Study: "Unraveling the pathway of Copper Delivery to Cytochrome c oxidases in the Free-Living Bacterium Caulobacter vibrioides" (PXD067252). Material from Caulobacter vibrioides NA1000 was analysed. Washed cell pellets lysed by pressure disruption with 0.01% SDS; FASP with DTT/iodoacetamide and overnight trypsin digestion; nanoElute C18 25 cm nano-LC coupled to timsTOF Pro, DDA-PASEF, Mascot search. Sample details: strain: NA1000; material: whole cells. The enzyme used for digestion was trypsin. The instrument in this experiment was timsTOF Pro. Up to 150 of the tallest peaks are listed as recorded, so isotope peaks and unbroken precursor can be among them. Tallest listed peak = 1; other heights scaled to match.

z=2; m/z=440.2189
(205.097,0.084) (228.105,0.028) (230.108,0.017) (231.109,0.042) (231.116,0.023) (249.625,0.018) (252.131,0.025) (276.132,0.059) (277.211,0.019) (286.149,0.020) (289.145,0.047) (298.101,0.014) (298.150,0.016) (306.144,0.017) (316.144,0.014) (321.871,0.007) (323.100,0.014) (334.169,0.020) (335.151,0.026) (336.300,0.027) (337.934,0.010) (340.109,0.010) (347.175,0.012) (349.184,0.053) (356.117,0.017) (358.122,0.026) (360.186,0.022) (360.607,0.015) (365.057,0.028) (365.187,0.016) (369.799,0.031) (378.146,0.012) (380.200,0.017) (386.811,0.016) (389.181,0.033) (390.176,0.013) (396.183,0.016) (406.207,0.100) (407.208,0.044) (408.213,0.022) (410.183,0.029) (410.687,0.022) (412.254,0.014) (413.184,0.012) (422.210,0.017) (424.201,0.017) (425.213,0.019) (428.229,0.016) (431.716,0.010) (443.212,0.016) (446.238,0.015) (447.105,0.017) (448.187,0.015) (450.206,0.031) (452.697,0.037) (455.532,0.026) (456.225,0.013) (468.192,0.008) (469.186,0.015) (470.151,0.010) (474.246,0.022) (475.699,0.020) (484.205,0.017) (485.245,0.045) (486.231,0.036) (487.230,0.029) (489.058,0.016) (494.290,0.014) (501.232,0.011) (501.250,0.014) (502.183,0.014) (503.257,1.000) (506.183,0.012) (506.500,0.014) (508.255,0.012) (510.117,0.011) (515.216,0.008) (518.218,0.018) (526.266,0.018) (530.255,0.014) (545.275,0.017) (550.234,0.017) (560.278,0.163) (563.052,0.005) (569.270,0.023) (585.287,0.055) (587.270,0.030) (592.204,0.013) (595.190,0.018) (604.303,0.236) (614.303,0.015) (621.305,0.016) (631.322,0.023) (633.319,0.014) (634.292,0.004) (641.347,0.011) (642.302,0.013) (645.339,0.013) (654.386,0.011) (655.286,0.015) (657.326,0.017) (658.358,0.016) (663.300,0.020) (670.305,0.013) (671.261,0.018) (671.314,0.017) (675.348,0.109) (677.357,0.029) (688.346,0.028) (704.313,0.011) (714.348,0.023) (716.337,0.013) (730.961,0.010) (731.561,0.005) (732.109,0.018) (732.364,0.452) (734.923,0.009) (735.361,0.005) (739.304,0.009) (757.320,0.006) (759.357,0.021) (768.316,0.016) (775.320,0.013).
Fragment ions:
y5 503.257
y8 732.364
y6 604.303
y7 675.348
y4 406.207
b2 205.097
b3 276.132
y3 349.184
y5-H2O 485.245
y4 13C 407.208
y5-NH3 486.231
y4-NH3 389.181
y6-NH3 587.270
y5^2+ 252.131
y8-H2O 714.348
y4 13C2 408.213
y7-H2O 657.326
b5-H2O 456.225
Interpretation: FGATPGSSR
Probability: 0.99
Modified residues: none
Formula: C37H58N12O13
Bonds covered: 6 of 8
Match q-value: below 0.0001
Source protein: Acyl-CoA thioesterase II (CCNA_01877, A0A0H3C8E4)
Protein's organism: Caulobacter vibrioides